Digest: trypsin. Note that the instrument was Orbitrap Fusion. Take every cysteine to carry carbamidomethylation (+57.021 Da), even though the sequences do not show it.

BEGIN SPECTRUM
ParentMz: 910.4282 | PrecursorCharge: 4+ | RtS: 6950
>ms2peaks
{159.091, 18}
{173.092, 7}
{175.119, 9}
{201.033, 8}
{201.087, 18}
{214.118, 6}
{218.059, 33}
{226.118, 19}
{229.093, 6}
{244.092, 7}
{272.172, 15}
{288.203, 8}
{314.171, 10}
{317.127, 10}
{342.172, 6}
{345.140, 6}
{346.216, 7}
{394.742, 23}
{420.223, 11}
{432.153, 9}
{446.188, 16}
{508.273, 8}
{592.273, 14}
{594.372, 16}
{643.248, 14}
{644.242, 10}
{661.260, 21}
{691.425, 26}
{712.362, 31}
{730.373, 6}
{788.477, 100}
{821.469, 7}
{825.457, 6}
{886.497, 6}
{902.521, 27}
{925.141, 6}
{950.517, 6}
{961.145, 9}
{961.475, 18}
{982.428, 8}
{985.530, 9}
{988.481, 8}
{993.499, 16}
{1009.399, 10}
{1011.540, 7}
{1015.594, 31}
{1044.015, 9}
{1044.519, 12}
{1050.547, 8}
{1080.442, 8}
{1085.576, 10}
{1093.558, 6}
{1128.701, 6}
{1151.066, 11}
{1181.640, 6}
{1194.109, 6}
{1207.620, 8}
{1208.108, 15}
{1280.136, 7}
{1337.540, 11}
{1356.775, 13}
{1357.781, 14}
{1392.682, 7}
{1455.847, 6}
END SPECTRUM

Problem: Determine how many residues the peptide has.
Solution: Length: 33 residues.

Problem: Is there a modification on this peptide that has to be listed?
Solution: None.

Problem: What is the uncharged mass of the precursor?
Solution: The value is 3637.684 Da, the product of (m/z − 1.00728) and 4.

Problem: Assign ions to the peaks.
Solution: 159.091 -> immonium W, 173.092 -> int AE-CO, 175.119 -> y_1, 201.087 -> int AE, 214.118 -> int VN, 218.059 -> b_2, 226.118 -> int PQ, 229.093 -> int NN, 244.092 -> int DQ, 272.172 -> y_2, 317.127 -> b_3, 345.140 -> int DQT, 346.216 -> y_6 2+, 394.742 -> y_7 2+, 420.223 -> int PPPQ, 432.153 -> b_4, 592.273 -> int PPPQGD, 594.372 -> y_5, 643.248 -> b_6-H2O, 644.242 -> b_6-NH3, 661.260 -> b_6, 691.425 -> y_6, 788.477 -> y_7, 821.469 -> y_14 2+, 902.521 -> y_8, 961.145 -> y_26 3+, 961.475 -> y_26 3+ isotope, 985.530 -> y_17 2+, 993.499 -> y_27 3+, 1015.594 -> y_9, 1085.576 -> y_19 2+, 1128.701 -> y_10, 1194.109 -> y_21 2+, 1280.136 -> y_23 2+, 1356.775 -> y_12, 1357.781 -> y_12 isotope, 1392.682 -> y_25 2+, 1455.847 -> y_13

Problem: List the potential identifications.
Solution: GCVDQTPPPQGDGCAEAQEWVNNILNPPPPKPR
Confidence: good

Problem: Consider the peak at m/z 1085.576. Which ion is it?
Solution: The ion at m/z 1085.576 is y_19 2+, corresponding to the last 19 residues (AEAQEWVNNILNPPPPKPR), charge 2+.